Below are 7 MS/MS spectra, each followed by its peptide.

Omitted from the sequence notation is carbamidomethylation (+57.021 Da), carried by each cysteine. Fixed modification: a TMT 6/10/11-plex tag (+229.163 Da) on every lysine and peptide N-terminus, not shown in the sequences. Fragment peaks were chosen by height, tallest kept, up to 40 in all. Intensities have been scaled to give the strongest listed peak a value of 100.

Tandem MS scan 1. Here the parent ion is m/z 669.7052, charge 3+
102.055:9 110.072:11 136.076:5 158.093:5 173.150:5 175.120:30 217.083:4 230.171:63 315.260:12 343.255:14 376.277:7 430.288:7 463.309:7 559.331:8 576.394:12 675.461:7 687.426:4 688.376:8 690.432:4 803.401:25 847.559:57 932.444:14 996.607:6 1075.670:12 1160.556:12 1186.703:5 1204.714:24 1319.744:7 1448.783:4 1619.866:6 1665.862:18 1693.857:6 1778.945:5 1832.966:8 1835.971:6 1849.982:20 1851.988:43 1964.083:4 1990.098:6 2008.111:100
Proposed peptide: ISEEDELDTKLTR
P(correct): 99%
Modified residues: only the fixed ones | Molecular formula: C80[13C]8H149N19[15N]2O31 | Backbone bonds with an ion: 8 of 12 | Source protein: Astrocytic phosphoprotein PEA-15 (PEA15, Q15121) | Organism: Homo sapiens
Annotation:
102.055 9 Imm-E
110.072 11 ?
136.076 5 ?
158.093 5 y1-NH3+
173.150 5 ?
175.120 30 y1+
217.083 4 int SE
230.171 63 intact tag
315.260 12 a1+
343.255 14 b1+
376.277 7 ?
430.288 7 b2+
463.309 7 ?
559.331 8 b3+
576.394 12 ?
675.461 7 ?
687.426 4 int LDTK
688.376 8 b4+
690.432 4 ?
803.401 25 b5+
847.559 57 y5+
932.444 14 b6+
996.607 6 ?
1075.670 12 y7+
1160.556 12 b8+
1186.703 5 y8-H2O+
1204.714 24 y8+
1319.744 7 y9+
1448.783 4 y10+
1619.866 6 ?
1665.862 18 ?
1693.857 6 ?
1778.945 5 ?
1832.966 8 ?
1835.971 6 ?
1849.982 20 ?
1851.988 43 ?
1964.083 4 ?
1990.098 6 ?
2008.111 100 ?

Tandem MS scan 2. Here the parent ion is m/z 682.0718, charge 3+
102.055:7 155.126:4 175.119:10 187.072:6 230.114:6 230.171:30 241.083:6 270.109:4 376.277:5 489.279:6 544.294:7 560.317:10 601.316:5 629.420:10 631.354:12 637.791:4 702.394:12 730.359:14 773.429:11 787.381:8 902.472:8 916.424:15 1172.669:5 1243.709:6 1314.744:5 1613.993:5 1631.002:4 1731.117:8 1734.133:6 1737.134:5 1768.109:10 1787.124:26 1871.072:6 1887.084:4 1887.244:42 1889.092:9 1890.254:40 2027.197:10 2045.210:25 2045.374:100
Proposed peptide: NGTKSPEAATPVGK
P(correct): 90%
Modified residues: only the fixed ones | Molecular formula: C81[13C]12H157N20[15N]3O27 | Backbone bonds with an ion: 5 of 13 | Source protein: Protein TASOR 2 (TASOR2, Q5VWN6) | Organism: Homo sapiens
Annotation:
102.055 7 Imm-E
155.126 4 ?
175.119 10 ?
187.072 6 ?
230.114 6 ?
230.171 30 intact tag
241.083 6 ?
270.109 4 ?
376.277 5 y1+
489.279 6 ?
544.294 7 ?
560.317 10 ?
601.316 5 ?
629.420 10 y4+
631.354 12 ?
637.791 4 ?
702.394 12 ?
730.359 14 ?
773.429 11 ?
787.381 8 ?
902.472 8 ?
916.424 15 ?
1172.669 5 b7+
1243.709 6 b8+
1314.744 5 b9+
1613.993 5 ?
1631.002 4 ?
1731.117 8 ?
1734.133 6 ?
1737.134 5 ?
1768.109 10 ?
1787.124 26 ?
1871.072 6 ?
1887.084 4 ?
1887.244 42 ?
1889.092 9 ?
1890.254 40 ?
2027.197 10 ?
2045.210 25 ?
2045.374 100 ?

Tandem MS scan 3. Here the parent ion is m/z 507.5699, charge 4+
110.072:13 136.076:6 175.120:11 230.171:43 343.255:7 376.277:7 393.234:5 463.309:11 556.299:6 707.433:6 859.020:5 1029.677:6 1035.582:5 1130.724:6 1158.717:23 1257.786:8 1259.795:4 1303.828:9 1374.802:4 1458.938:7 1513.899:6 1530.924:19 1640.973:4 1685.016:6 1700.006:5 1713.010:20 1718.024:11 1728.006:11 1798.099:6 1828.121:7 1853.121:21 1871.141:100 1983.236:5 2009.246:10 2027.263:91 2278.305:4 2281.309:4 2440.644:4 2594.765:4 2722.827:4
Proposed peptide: LLSEKEVHTKR
P(correct): 99%
Modified residues: only the fixed ones | Molecular formula: C82[13C]12H162N21[15N]3O24 | Backbone bonds with an ion: 5 of 10 | Source protein: Nucleoprotein TPR (TPR, P12270) | Organism: Homo sapiens
Annotation:
110.072 13 Imm-H
136.076 6 ?
175.120 11 y1+
230.171 43 intact tag
343.255 7 b1+
376.277 7 ?
393.234 5 ?
463.309 11 ?
556.299 6 ?
707.433 6 ?
859.020 5 ?
1029.677 6 b5+
1035.582 5 ?
1130.724 6 a6+
1158.717 23 b6+
1257.786 8 b7+
1259.795 4 ?
1303.828 9 ?
1374.802 4 ?
1458.938 7 ?
1513.899 6 ?
1530.924 19 ?
1640.973 4 ?
1685.016 6 y10+
1700.006 5 ?
1713.010 20 ?
1718.024 11 ?
1728.006 11 ?
1798.099 6 ?
1828.121 7 ?
1853.121 21 ?
1871.141 100 ?
1983.236 5 ?
2009.246 10 ?
2027.263 91 parent+
2278.305 4 ?
2281.309 4 ?
2440.644 4 ?
2594.765 4 ?
2722.827 4 ?

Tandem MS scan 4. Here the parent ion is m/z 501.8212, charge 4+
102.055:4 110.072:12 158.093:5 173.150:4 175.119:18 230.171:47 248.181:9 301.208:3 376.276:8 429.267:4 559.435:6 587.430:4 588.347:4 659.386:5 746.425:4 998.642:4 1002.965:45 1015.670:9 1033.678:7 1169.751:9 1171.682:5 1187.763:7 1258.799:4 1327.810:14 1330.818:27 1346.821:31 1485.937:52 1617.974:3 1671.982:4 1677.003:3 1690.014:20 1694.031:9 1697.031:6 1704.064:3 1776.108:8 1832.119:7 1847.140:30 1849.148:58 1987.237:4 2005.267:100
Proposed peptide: AQLENEKKK
P(correct): 90%
Modified residues: only the fixed ones | Molecular formula: C78[13C]16H162N18[15N]4O24 | Backbone bonds with an ion: 3 of 8 | Source protein: Radixin (RDX, P35241) | Organism: Homo sapiens
Annotation:
102.055 4 Imm-E
110.072 12 ?
158.093 5 ?
173.150 4 ?
175.119 18 ?
230.171 47 intact tag
248.181 9 ?
301.208 3 b1+
376.276 8 y1+
429.267 4 b2+
559.435 6 ?
587.430 4 ?
588.347 4 ?
659.386 5 ?
746.425 4 ?
998.642 4 ?
1002.965 45 ?
1015.670 9 ?
1033.678 7 ?
1169.751 9 ?
1171.682 5 ?
1187.763 7 ?
1258.799 4 ?
1327.810 14 ?
1330.818 27 ?
1346.821 31 ?
1485.937 52 ?
1617.974 3 ?
1671.982 4 ?
1677.003 3 ?
1690.014 20 ?
1694.031 9 ?
1697.031 6 ?
1704.064 3 y8+
1776.108 8 ?
1832.119 7 ?
1847.140 30 ?
1849.148 58 ?
1987.237 4 ?
2005.267 100 ?

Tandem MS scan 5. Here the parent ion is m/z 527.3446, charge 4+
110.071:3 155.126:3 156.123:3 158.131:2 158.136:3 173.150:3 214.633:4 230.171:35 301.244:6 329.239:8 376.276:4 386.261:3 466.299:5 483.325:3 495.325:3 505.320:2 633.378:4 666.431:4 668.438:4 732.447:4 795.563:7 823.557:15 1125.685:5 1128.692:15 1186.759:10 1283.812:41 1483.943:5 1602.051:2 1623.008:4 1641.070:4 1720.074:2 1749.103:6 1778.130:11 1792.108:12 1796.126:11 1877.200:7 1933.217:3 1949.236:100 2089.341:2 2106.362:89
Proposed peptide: VHKPPKVQEK
P(correct): 99%
Modified residues: only the fixed ones | Molecular formula: C86[13C]16H172N20[15N]4O22 | Backbone bonds with an ion: 8 of 9 | Source protein: Alpha-actinin-4 (ACTN4, O43707) | Organism: Homo sapiens
Annotation:
110.071 3 Imm-H
155.126 3 ?
156.123 3 ?
158.131 2 ?
158.136 3 ?
173.150 3 ?
214.633 4 ?
230.171 35 intact tag
301.244 6 a1+
329.239 8 b1+
376.276 4 y1+
386.261 3 ?
466.299 5 b2+
483.325 3 ?
495.325 3 ?
505.320 2 y2+
633.378 4 y3+
666.431 4 ?
668.438 4 ?
732.447 4 y4+
795.563 7 a3+
823.557 15 b3+
1125.685 5 ?
1128.692 15 ?
1186.759 10 y6+
1283.812 41 y7+
1483.943 5 ?
1602.051 2 b8+
1623.008 4 ?
1641.070 4 y8+
1720.074 2 ?
1749.103 6 ?
1778.130 11 y9+
1792.108 12 ?
1796.126 11 ?
1877.200 7 ?
1933.217 3 ?
1949.236 100 ?
2089.341 2 ?
2106.362 89 parent+

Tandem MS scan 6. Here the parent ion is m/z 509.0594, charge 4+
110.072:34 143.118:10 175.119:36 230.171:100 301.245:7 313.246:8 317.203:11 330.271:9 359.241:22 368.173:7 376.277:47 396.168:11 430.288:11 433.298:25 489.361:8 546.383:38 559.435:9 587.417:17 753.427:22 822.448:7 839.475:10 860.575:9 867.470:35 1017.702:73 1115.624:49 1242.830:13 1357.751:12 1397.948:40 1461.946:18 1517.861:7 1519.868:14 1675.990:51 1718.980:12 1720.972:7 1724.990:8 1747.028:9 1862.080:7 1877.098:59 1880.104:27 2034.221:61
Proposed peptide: KNMQEKLDALR
P(correct): 90%
Modified residues: only the fixed ones | Molecular formula: C80[13C]12H160N21[15N]3O24S | Backbone bonds with an ion: 3 of 10 | Source protein: Golgin subfamily B member 1 (GOLGB1, Q14789) | Organism: Homo sapiens
Annotation:
110.072 34 ?
143.118 10 ?
175.119 36 y1+
230.171 100 intact tag
301.245 7 ?
313.246 8 ?
317.203 11 ?
330.271 9 ?
359.241 22 y3+
368.173 7 ?
376.277 47 ?
396.168 11 ?
430.288 11 ?
433.298 25 ?
489.361 8 ?
546.383 38 ?
559.435 9 a1+
587.417 17 b1+
753.427 22 ?
822.448 7 ?
839.475 10 ?
860.575 9 ?
867.470 35 ?
1017.702 73 ?
1115.624 49 ?
1242.830 13 ?
1357.751 12 ?
1397.948 40 ?
1461.946 18 ?
1517.861 7 ?
1519.868 14 ?
1675.990 51 ?
1718.980 12 ?
1720.972 7 ?
1724.990 8 ?
1747.028 9 ?
1862.080 7 ?
1877.098 59 ?
1880.104 27 ?
2034.221 61 ?

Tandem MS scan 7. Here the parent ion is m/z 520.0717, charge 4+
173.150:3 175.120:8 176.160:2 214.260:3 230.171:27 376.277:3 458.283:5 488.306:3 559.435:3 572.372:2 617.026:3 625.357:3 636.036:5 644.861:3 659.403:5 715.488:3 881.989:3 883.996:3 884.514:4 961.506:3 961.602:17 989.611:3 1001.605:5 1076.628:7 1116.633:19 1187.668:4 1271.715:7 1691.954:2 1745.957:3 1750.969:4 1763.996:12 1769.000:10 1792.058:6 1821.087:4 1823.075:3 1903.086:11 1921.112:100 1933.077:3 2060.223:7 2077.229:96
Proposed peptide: KQLEEEEKK
P(correct): 90%
Modified residues: only the fixed ones | Molecular formula: C81[13C]16H165N17[15N]4O27 | Backbone bonds with an ion: 3 of 8 | Source protein: M-phase phosphoprotein 6 (MPHOSPH6, Q99547) | Organism: Homo sapiens
Annotation:
173.150 3 ?
175.120 8 ?
176.160 2 ?
214.260 3 ?
230.171 27 intact tag
376.277 3 y1+
458.283 5 ?
488.306 3 ?
559.435 3 a1+
572.372 2 ?
617.026 3 ?
625.357 3 y6++
636.036 5 ?
644.861 3 ?
659.403 5 ?
715.488 3 b2+
881.989 3 ?
883.996 3 ?
884.514 4 ?
961.506 3 ?
961.602 17 ?
989.611 3 ?
1001.605 5 ?
1076.628 7 ?
1116.633 19 ?
1187.668 4 ?
1271.715 7 ?
1691.954 2 ?
1745.957 3 ?
1750.969 4 ?
1763.996 12 ?
1769.000 10 ?
1792.058 6 ?
1821.087 4 ?
1823.075 3 ?
1903.086 11 ?
1921.112 100 ?
1933.077 3 ?
2060.223 7 ?
2077.229 96 ?

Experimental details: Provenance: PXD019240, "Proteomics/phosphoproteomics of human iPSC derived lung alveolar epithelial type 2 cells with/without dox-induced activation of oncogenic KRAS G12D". The biological source of the sample is Homo sapiens. enzyme=trypsin. These spectra were measured on Q Exactive HF-X. Fragment m/z values are singly charged equivalents where a charge could be assigned, and as recorded otherwise.